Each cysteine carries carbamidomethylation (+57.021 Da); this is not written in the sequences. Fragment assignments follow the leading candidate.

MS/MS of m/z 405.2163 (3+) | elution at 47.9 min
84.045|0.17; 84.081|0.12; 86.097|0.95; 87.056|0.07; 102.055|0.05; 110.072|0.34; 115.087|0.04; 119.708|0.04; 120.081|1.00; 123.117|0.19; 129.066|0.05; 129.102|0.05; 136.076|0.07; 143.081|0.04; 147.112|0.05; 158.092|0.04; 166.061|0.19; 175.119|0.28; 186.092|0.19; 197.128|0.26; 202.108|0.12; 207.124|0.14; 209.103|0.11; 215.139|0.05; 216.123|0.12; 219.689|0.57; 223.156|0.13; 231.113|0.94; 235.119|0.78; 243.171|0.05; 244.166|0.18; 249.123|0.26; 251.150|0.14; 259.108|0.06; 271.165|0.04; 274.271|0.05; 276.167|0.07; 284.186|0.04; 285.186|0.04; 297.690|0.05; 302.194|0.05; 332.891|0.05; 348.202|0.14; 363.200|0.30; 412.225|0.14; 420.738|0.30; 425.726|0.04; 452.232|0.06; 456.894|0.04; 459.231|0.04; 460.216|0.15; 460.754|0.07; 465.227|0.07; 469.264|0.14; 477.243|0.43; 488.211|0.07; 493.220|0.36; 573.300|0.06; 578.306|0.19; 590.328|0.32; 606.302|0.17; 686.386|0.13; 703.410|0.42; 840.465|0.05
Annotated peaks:
175.119 y1
276.167 y2
363.200 y3
477.243 y4
590.328 y5
703.410 y6
840.465 y7
420.738 y7^2+
469.264 y8^2+
158.092 y1-NH3
459.231 y4-H2O
460.216 y4-NH3
573.300 y5-NH3
686.386 y6-NH3
412.225 y7-NH3^2+
460.754 y8-NH3^2+
259.108 b2-H2O
493.220 b4-H2O
606.302 b5-H2O
102.055 a1
249.123 a2
207.124 int PH-CO
223.156 int HI-CO
235.119 int PH
251.150 int HI
348.202 int PHI
84.045 immonium E-H2O
86.097 immonium L/I
87.056 immonium N
110.072 immonium H
120.081 immonium F
What it could be:
1) EFPHILNSTR | high, 99%
Calculated mass: 1212.6251 Da
Precursor error: +1.6 ppm
Matched intensity: 65%
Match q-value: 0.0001
Precursor neutral mass: 1212.627 Da
Stretches of unproven order: E1-F2

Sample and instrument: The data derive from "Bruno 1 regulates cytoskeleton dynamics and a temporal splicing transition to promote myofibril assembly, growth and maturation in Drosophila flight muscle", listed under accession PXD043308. Sampled organism(s): Drosophila melanogaster. Sample details: material: flight muscle. Protease used: trypsin. MS/MS on Q Exactive HF, fragmentation by HCD.